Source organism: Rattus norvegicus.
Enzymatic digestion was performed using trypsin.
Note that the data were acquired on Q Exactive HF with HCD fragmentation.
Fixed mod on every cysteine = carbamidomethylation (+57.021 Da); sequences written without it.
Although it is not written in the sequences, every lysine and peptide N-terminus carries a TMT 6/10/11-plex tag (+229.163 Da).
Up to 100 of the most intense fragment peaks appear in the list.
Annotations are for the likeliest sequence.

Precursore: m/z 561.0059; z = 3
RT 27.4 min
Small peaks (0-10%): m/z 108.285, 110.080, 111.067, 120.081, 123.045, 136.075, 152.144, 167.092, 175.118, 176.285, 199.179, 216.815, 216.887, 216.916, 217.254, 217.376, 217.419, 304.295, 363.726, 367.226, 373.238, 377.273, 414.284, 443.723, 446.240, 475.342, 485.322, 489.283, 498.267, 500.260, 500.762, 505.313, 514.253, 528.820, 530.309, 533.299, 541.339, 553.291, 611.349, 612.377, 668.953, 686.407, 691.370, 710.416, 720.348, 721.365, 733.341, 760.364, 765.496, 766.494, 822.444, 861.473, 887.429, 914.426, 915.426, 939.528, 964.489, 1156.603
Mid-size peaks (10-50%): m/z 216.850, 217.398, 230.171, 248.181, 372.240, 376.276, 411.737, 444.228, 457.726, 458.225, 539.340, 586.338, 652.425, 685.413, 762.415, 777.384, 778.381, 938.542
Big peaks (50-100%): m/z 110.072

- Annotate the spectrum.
  175.12: y1 | 372.24: y4 2+ | 367.23: b1 | 498.27: b2 | 611.35: b3 | 710.42: b4 | 363.73: y4-NH3 2+ | 110.07: H immonium | 230.17: tag ion

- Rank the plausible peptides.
  #1 HMLVLDPNKR | 95%

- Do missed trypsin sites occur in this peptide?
  Missed cleavages: 1; C-terminal to K9.

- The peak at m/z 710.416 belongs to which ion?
  Peak at m/z 710.416, assigned b4: the first 4 residues (HMLV), charge 1+.